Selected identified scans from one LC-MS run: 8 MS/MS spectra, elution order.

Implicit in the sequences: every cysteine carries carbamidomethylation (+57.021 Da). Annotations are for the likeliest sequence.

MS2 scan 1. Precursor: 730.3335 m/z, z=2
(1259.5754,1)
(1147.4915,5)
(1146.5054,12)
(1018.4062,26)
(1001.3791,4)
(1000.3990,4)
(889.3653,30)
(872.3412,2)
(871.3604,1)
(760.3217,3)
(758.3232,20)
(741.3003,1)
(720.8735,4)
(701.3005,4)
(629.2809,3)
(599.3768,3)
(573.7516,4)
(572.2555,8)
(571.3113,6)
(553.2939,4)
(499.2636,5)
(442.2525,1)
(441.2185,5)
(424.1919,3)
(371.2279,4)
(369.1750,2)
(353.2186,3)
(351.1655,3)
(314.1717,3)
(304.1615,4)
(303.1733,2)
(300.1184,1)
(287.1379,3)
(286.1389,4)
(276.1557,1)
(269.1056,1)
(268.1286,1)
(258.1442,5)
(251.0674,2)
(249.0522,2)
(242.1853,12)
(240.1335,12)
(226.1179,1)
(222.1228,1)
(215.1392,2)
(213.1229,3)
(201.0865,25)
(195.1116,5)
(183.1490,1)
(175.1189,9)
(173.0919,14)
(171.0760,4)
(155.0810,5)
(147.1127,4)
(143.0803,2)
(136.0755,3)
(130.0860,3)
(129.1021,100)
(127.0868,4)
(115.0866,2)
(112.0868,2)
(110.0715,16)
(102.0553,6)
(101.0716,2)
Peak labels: 304.1615 (y2 +RE), 441.2185 (y3 +H), 572.2555 (y4 +M), 701.3005 (y5 +E), 758.3232 (y6 +G), 889.3653 (y7 +M), 1018.4062 (y8 +E), 1146.5054 (y9 +K), 573.7516 (y9^2), 1259.5754 (y10 +I), 201.0865 (b2 +AE), 314.1717 (b3 +I), 571.3113 (b5 +KE), 287.1379 (y2-NH3), 424.1919 (y3-NH3), 741.3003 (y6-NH3), 871.3604 (y7-H2O), 872.3412 (y7-NH3), 1000.3990 (y8-H2O), 1001.3791 (y8-NH3), 553.2939 (b5-H2O), 173.0919 (a2), 240.1335 (int KE-H2O), 242.1853 (int IK), 258.1442 (int KE), 269.1056 (int MH), 353.2186 (int EIK-H2O), 371.2279 (int EIK), 102.0553 (imm E), 110.0715 (imm H), 112.0868 (imm R-NH3)
Putative IDs:
* AEIKEMGEMHRE, firm, 99%
Measured neutral mass: 1458.652 Da
Order taken from the database: A1-E2, R11-E12

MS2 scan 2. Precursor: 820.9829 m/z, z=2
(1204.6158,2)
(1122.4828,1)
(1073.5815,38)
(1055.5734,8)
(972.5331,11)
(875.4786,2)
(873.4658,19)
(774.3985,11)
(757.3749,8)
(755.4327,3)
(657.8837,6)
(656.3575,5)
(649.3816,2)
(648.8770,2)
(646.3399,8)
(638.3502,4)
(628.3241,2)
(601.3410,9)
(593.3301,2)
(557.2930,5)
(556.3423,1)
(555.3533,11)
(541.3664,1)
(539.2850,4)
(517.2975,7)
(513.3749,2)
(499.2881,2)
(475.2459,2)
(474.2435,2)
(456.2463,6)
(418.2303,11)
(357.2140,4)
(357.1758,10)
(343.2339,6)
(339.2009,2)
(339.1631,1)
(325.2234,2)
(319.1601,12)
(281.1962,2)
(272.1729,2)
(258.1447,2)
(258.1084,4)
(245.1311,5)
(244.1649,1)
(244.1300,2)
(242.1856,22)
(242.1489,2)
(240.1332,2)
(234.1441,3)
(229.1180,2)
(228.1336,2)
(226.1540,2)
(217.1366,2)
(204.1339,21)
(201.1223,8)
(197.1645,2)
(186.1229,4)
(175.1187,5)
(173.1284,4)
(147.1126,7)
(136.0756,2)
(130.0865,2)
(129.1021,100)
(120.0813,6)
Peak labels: 147.1126 (y1 +K), 204.1339 (y2 +G), 319.1601 (y3 +D), 418.2303 (y4 +V), 517.2975 (y5 +V), 646.3399 (y6 +E), 774.3985 (y7 +Q), 873.4658 (y8 +V), 972.5331 (y9 +V), 1073.5815 (y10 +T), 601.3410 (y11^2 +K), 657.8837 (y12^2 +I), 129.1021 (y1-H2O), 130.0865 (y1-NH3), 186.1229 (y2-H2O), 499.2881 (y5-H2O), 628.3241 (y6-H2O), 757.3749 (y7-NH3), 1055.5734 (y10-H2O), 648.8770 (y12-H2O^2), 173.1284 (int TV-CO), 201.1223 (int TV), 228.1336 (int VQ), 229.1180 (int EV), 242.1856 (int KI), 258.1084 (int QE), 325.2234 (int IKT-H2O), 339.1631 (int VQE-H2O), 343.2339 (int IKT), 357.1758 (int VQE), 456.2463 (int VVQE), 649.3816 (y12-H2O^2+i)
Putative IDs:
* (ac)-RKIKTVVQEVVDGK, good, 90%
Measured neutral mass: 1639.951 Da
Order taken from the database: R1-K2

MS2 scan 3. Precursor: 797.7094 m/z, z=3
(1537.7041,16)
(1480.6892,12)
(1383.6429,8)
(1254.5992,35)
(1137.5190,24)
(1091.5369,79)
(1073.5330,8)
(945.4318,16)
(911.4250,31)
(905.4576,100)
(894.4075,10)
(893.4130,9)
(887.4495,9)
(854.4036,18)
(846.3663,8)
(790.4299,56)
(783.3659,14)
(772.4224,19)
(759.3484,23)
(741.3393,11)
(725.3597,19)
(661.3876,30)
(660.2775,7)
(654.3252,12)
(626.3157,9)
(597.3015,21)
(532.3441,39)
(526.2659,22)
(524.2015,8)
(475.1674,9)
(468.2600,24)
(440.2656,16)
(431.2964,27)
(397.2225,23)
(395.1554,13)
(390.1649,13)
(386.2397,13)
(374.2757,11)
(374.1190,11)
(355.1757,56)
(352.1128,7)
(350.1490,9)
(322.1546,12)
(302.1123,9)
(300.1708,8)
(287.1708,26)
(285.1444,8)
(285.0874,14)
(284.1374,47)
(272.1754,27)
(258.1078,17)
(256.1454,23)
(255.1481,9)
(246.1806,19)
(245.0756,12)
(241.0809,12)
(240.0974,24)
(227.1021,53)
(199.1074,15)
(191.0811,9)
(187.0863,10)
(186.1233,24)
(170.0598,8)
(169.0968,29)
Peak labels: 246.1806 (y2 +VK), 374.2757 (y3 +K), 431.2964 (y4 +G), 532.3441 (y5 +T), 661.3876 (y6 +E), 790.4299 (y7 +E), 905.4576 (y8 +D), 1091.5369 (y9 +W), 1254.5992 (y10 +Y), 1383.6429 (y11 +E), 1480.6892 (y12 +P), 1537.7041 (y13 +G), 169.0968 (b2 +AP), 355.1757 (b3 +W), 468.2600 (b4 +I), 597.3015 (b5 +E), 725.3597 (b6 +Q), 854.4036 (b7 +E), 911.4250 (b8 +G), 1137.5190 (b10 +PE), 772.4224 (y7-H2O), 887.4495 (y8-H2O), 1073.5330 (y9-H2O), 893.4130 (b8-H2O), 440.2656 (a4), 186.1233 (int GK), 199.1074 (int PE-CO), 227.1021 (int PE), 240.0974 (int EQ-H2O), 245.0756 (int DE), 256.1454 (int PW-CO), 258.1078 (int EQ), 272.1754 (int WI-CO), 284.1374 (int PW), 287.1708 (int TGK), 300.1708 (int WI), 302.1123 (int WD), 322.1546 (int YW-CO), 350.1490 (int YW), 374.1190 (int DEE), 386.2397 (int TGKV), 390.1649 (int PEY), 397.2225 (int PWI), 475.1674 (int DEET), 526.2659 (int PWIE), 654.3252 (int PWIEQ), 783.3659 (int PWIEQE)
Putative IDs:
* APWIEQEGPEYWDEETGKVK, firm, 98%
Measured neutral mass: 2390.106 Da
Order taken from the database: A1-P2, V19-K20

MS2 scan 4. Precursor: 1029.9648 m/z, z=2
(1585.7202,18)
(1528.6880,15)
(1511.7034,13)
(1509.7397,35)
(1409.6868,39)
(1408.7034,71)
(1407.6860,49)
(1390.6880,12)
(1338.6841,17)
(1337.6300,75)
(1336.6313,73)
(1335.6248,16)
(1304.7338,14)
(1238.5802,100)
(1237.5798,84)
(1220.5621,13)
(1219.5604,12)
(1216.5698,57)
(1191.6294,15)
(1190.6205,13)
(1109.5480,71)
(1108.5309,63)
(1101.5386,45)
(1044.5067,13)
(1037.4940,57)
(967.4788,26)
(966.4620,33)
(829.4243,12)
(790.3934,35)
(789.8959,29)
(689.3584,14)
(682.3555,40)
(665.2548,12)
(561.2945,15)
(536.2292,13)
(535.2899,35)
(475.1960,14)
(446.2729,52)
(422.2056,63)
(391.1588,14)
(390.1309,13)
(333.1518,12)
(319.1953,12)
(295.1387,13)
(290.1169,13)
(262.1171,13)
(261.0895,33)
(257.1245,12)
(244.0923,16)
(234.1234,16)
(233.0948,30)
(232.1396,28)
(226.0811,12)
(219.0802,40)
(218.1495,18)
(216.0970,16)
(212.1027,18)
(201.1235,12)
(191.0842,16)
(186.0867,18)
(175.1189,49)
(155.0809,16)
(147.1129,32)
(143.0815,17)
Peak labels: 175.1189 (y1 +R), 232.1396 (y2 +G), 446.2729 (y4 +TI), 561.2945 (y5 +D), 689.3584 (y6 +Q), 966.4620 (y8 +NY), 1037.4940 (y9 +A), 1108.5309 (y10 +A), 1237.5798 (y11 +E), 1336.6313 (y12 +V), 1407.6860 (y13 +A), 261.0895 (b2 +ME), 390.1309 (b3 +E), 1219.5604 (y11-H2O), 1220.5621 (y11-NH3), 233.0948 (a2), 257.1245 (int AAN), 333.1518 (int NFA), 391.1588 (int ENF), 1238.5802 (y11+i), 1337.6300 (y12+i)
Putative IDs:
* MEENFAVEAANYQDTIGR via the M+1 peak, good, 90%
Measured neutral mass: 2057.915 Da (M+1 peak)
Order taken from the database: M1-E2, N4-F5, N11-Y12, T15-I16

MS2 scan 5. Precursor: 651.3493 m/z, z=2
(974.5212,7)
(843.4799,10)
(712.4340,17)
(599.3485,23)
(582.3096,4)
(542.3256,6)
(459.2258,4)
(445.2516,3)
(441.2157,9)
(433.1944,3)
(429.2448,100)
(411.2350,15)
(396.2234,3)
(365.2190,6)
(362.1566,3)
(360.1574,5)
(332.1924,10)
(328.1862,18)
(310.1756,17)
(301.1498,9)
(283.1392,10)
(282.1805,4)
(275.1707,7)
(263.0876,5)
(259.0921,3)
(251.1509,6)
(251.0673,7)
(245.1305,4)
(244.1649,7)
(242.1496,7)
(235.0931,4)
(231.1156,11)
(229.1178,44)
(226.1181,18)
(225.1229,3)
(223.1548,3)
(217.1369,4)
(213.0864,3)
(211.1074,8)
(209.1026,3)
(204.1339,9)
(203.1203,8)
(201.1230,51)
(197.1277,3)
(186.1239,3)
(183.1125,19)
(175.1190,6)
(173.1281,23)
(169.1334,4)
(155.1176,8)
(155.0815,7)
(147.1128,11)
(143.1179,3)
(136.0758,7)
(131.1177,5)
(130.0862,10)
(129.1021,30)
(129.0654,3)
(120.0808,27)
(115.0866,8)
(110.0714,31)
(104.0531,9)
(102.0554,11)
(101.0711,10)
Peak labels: 147.1128 (y1 +K), 204.1339 (y2 +G), 275.1707 (y3 +A), 332.1924 (y4 +G), 429.2448 (y5 +P), 542.3256 (y6 +L), 599.3485 (y7 +G), 712.4340 (y8 +I), 843.4799 (y9 +M), 974.5212 (y10 +M), 229.1178 (b2 +EV), 328.1862 (b3 +V), 459.2258 (b4 +M), 129.1021 (y1-H2O), 130.0862 (y1-NH3), 186.1239 (y2-H2O), 211.1074 (b2-H2O), 310.1756 (b3-H2O), 441.2157 (b4-H2O), 102.0554 (a1), 201.1230 (a2), 101.0711 (int GA-CO), 129.0654 (int GA), 155.0815 (int PG), 203.1203 (int VM-CO), 217.1369 (int MI-CO), 226.1181 (int PGA), 231.1156 (int VM), 235.0931 (int MM-CO), 245.1305 (int MI), 263.0876 (int MM), 283.1392 (int PGAG), 362.1566 (int VMM), 433.1944 (int MMIG), 104.0531 (imm M)
Putative IDs:
* EVVMMIGLPGAGK, firm, 99%
Measured neutral mass: 1300.684 Da
Order taken from the database: E1-V2

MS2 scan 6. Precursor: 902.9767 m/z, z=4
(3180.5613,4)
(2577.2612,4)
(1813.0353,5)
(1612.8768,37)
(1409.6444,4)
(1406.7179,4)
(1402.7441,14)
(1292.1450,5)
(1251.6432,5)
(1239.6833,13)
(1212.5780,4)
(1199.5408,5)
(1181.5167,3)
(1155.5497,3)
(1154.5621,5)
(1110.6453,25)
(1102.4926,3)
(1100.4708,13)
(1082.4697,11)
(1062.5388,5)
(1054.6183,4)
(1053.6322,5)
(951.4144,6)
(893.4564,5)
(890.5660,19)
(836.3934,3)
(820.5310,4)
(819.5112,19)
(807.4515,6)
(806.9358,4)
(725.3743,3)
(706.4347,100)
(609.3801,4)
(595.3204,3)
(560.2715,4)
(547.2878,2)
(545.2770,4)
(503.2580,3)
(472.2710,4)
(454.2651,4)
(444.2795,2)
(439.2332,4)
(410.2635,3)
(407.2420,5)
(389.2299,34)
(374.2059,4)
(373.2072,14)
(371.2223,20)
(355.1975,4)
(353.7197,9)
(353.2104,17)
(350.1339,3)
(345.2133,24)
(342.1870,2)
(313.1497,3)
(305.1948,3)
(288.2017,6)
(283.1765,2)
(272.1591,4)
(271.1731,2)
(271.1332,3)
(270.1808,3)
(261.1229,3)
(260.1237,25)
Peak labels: 288.2017 (y2 +LR), 609.3801 (y5 +HAI), 305.1948 (y5^2), 706.4347 (y6 +P), 353.7197 (y6^2), 819.5112 (y7 +L), 410.2635 (y7^2), 890.5660 (y8 +A), 1053.6322 (y9 +Y), 1110.6453 (y10 +G), 1239.6833 (y11 +E), 1402.7441 (y12 +Y), 1612.8768 (y14 +PI), 806.9358 (y14^2), 271.1731 (y2-NH3), 345.2133 (y6-NH3^2), 260.1237 (int TTG), 270.1808 (int GIV), 272.1591 (int TGI), 350.1339 (int YEG), 373.2072 (int TTGI), 374.2059 (int PIY), 560.2715 (int PIYEG)
Putative IDs:
* (ac)-ASGRTTGIVMDSGDGVTHIVPIYEGYALPHAILR, good, 90%
Measured neutral mass: 3607.878 Da
Order taken from the database: A1-V20, P21-I22, H30-I32, L33-R34

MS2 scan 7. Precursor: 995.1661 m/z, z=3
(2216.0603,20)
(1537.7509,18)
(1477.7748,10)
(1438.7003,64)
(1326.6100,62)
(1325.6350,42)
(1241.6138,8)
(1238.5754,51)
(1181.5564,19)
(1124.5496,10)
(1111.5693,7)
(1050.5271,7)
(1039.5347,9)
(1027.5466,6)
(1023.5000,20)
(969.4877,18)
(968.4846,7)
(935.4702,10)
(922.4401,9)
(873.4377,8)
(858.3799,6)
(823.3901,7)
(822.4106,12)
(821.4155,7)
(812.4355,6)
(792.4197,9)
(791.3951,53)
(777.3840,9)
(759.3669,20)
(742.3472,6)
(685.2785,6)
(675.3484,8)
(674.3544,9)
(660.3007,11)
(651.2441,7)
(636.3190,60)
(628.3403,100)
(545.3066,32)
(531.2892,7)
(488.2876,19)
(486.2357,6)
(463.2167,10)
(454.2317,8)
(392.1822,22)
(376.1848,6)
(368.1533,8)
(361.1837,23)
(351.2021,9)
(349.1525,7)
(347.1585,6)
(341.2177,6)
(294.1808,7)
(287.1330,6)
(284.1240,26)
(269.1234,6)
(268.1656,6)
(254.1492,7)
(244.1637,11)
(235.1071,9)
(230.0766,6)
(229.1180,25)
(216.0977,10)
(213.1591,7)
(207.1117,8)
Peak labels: 361.1837 (y3 +ADR), 531.2892 (y5 +GI), 628.3403 (y6 +P), 791.3951 (y7 +Y), 922.4401 (y8 +M), 1023.5000 (y9 +T), 1124.5496 (y10 +T), 1181.5564 (y11 +G), 1238.5754 (y12 +G), 1325.6350 (y13 +S), 1438.7003 (y14 +L), 1537.7509 (y15 +V), 1050.5271 (y20^2), 1241.6138 (y23-NH3^2), 821.4155 (b14-NH3^2), 229.1180 (a2), 207.1117 (int YA-CO), 213.1591 (int VL), 216.0977 (int NT), 235.1071 (int YA), 268.1656 (int PGI), 269.1234 (int ANT-H2O), 287.1330 (int ANT), 349.1525 (int YAN), 392.1822 (int DLY), 454.2317 (int PGIAD), 463.2167 (int DLYA)
Putative IDs:
* (ac)-DVDIRKDLYANTVLSGGTTMYPGIADR, firm, 99%
Measured neutral mass: 2982.476 Da
Order taken from the database: D1-D7, L8-T12, G23-I24, A25-R27

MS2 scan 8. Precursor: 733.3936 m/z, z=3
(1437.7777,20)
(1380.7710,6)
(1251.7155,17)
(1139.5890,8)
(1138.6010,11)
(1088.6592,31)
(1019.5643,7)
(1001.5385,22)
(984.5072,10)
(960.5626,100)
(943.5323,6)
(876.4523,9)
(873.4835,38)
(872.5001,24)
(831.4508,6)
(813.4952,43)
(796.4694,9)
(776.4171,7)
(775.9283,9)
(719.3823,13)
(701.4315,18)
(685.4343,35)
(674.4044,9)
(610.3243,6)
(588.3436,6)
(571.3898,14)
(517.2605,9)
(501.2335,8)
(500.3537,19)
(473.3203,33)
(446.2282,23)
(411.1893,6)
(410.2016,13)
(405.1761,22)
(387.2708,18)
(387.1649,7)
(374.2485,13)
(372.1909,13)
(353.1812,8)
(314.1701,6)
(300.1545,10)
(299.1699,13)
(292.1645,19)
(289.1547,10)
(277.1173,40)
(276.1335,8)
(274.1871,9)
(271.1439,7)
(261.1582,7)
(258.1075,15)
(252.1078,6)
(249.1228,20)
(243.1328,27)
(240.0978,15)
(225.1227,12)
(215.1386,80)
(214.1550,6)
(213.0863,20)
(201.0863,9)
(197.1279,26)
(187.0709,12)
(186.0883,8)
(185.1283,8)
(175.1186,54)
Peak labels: 175.1186 (y1 +R), 274.1871 (y2 +V), 387.2708 (y3 +L), 500.3537 (y4 +L), 571.3898 (y5 +A), 685.4343 (y6 +N), 813.4952 (y7 +Q), 960.5626 (y8 +F), 1088.6592 (y9 +K), 1251.7155 (y10 +Y), 1380.7710 (y11 +E), 1437.7777 (y12 +G), 719.3823 (y12^2), 775.9283 (y13^2 +L), 243.1328 (b2 +EL), 796.4694 (y7-NH3), 943.5323 (y8-NH3), 831.4508 (y14-NH3^2), 225.1227 (b2-H2O), 372.1909 (b3-H2O), 501.2335 (b4-H2O), 215.1386 (a2), 185.1283 (int AL), 186.0883 (int NA), 187.0709 (int GE), 240.0978 (int EQ-H2O), 249.1228 (int FE-CO), 258.1075 (int EQ), 261.1582 (int LF), 276.1335 (int FQ), 277.1173 (int FE), 292.1645 (int YK), 299.1699 (int QLG), 300.1545 (int LGE), 387.1649 (int FEQ-H2O), 405.1761 (int FEQ)
Putative IDs:
* ELFEQLGEYKFQNALLVR via the M+1 peak, good, 90%
Measured neutral mass: 2197.159 Da (M+1 peak)
Order taken from the database: E1-L2, F3-Q5

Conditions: Biological source: Homo sapiens. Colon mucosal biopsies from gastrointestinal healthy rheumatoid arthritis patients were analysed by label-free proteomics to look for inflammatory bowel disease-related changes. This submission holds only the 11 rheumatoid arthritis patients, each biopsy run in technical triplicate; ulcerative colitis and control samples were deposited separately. Sample conditions: material: colon mucosa biopsy; clinical group: rheumatoid arthritis, gastrointestinal healthy; method: label-free LC-MS/MS, Q Exactive Plus, positive DDA. Acquired with HCD fragmentation.